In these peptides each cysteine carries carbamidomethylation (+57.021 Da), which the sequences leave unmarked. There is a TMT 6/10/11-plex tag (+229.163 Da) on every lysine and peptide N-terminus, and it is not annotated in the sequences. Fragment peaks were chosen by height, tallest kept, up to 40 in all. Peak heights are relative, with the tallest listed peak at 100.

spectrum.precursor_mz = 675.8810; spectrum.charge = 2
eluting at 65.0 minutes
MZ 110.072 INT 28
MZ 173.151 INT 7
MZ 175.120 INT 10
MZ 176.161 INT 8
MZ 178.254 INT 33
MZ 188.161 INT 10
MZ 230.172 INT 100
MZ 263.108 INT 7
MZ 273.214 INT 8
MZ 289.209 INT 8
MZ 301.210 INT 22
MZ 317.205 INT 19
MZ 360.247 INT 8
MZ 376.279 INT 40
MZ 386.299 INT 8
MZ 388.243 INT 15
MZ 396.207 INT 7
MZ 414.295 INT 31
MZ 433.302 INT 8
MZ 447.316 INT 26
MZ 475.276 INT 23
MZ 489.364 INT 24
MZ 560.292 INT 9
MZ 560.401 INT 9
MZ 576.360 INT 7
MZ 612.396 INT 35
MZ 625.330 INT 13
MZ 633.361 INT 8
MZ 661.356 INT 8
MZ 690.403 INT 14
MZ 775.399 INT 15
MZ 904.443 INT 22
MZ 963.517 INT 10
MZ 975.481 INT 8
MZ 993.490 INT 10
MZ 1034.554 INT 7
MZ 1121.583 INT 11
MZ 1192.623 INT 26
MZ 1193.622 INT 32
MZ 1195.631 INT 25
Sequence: SASWNEAK
Confidence: very high, 99%
Modified residues: only the fixed ones
Backbone bonds with an ion: 7 of 7
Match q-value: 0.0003
From protein: Putative cell wall binding repeat 2-containing protein (Dhaf_4483, B8FWI6)
Taxon: Desulfitobacterium hafniense
Termini: one end was not made by the enzyme
Residues whose order the peaks leave open: none
Ions assigned:
MZ 110.072 INT 28 (?)
MZ 173.151 INT 7 (?)
MZ 175.120 INT 10 (?)
MZ 176.161 INT 8 (?)
MZ 178.254 INT 33 (?)
MZ 188.161 INT 10 (?)
MZ 230.172 INT 100 (intact tag)
MZ 263.108 INT 7 (?)
MZ 273.214 INT 8 (?)
MZ 289.209 INT 8 (a1+)
MZ 301.210 INT 22 (?)
MZ 317.205 INT 19 (b1+)
MZ 360.247 INT 8 (a2+)
MZ 376.279 INT 40 (y1+)
MZ 386.299 INT 8 (?)
MZ 388.243 INT 15 (b2+)
MZ 396.207 INT 7 (?)
MZ 414.295 INT 31 (?)
MZ 433.302 INT 8 (?)
MZ 447.316 INT 26 (y2+)
MZ 475.276 INT 23 (b3+)
MZ 489.364 INT 24 (?)
MZ 560.292 INT 9 (?)
MZ 560.401 INT 9 (?)
MZ 576.360 INT 7 (y3+)
MZ 612.396 INT 35 (?)
MZ 625.330 INT 13 (?)
MZ 633.361 INT 8 (a4+)
MZ 661.356 INT 8 (b4+)
MZ 690.403 INT 14 (y4+)
MZ 775.399 INT 15 (b5+)
MZ 904.443 INT 22 (b6+)
MZ 963.517 INT 10 (y6+)
MZ 975.481 INT 8 (b7+)
MZ 993.490 INT 10 (?)
MZ 1034.554 INT 7 (y7+)
MZ 1121.583 INT 11 (?)
MZ 1192.623 INT 26 (?)
MZ 1193.622 INT 32 (?)
MZ 1195.631 INT 25 (?)

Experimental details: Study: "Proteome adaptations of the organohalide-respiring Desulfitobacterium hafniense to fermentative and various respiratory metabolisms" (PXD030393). In terms of species, the sample is from Desulfitobacterium hafniense DCB-2. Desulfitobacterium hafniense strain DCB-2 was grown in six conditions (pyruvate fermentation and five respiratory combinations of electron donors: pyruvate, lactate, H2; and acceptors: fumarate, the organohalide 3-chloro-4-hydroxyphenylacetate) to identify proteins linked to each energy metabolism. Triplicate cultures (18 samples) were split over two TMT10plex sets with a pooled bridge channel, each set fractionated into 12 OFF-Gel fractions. Enzyme: trypsin. These are HCD spectra acquired on Orbitrap Fusion Lumos.